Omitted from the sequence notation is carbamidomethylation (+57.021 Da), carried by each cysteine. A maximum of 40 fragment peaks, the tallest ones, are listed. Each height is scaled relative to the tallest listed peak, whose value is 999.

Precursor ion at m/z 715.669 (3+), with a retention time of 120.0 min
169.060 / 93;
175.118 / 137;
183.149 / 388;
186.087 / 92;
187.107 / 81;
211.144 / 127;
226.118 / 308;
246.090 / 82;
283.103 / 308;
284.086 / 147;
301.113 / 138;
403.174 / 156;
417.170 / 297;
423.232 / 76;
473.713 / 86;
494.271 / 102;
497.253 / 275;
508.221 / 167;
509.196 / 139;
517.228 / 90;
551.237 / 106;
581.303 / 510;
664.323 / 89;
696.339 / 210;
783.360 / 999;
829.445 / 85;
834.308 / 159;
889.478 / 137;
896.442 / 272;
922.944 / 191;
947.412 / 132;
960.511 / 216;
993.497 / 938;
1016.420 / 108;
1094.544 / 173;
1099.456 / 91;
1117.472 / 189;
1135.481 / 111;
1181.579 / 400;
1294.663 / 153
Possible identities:
* QGDPQMGHLSTPISDSAFTR (firm, 99%)
Modifications: none
Calculated mass: 2143.9957 Da
Explained intensity: 81%
Bond coverage: 12 of 19
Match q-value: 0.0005
Measured neutral mass: 2143.985 Da
Ion assignments:
m/z 175.12: y1
m/z 423.23: y3
m/z 494.27: y4
m/z 581.30: y5
m/z 783.36: y7
m/z 896.44: y8
m/z 993.50: y9
m/z 497.25: y9(2+)
m/z 1094.54: y10
m/z 1181.58: y11
m/z 1294.66: y12
m/z 922.94: y17(2+)
m/z 186.09: b2
m/z 301.11: b3
m/z 169.06: b2-NH3
m/z 283.10: b3-H2O
m/z 284.09: b3-NH3
m/z 509.20: b5-NH3
m/z 834.31: b8-NH3
m/z 417.17: b8-H2O(2+)
m/z 473.71: b9-H2O(2+)
m/z 517.23: b10-H2O(2+)
m/z 1135.48: b11-NH3
m/z 183.15: internal-PI-CO
m/z 211.14: internal-PI
m/z 226.12: internal-PQ
m/z 551.24: internal-PQMGH
m/z 664.32: internal-PQMGHL

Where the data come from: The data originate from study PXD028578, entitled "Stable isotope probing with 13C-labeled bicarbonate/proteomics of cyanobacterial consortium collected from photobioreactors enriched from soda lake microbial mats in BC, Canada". The sample analysed here came from Phormidium sp. OSCR. Conditions of this sample: material: cell pellet; treatment: 13C-bicarbonate (2% 13C); setting: stirred photobioreactor, 16:8 h light:dark. The sample was digested using trypsin. These are HCD spectra acquired on Q Exactive.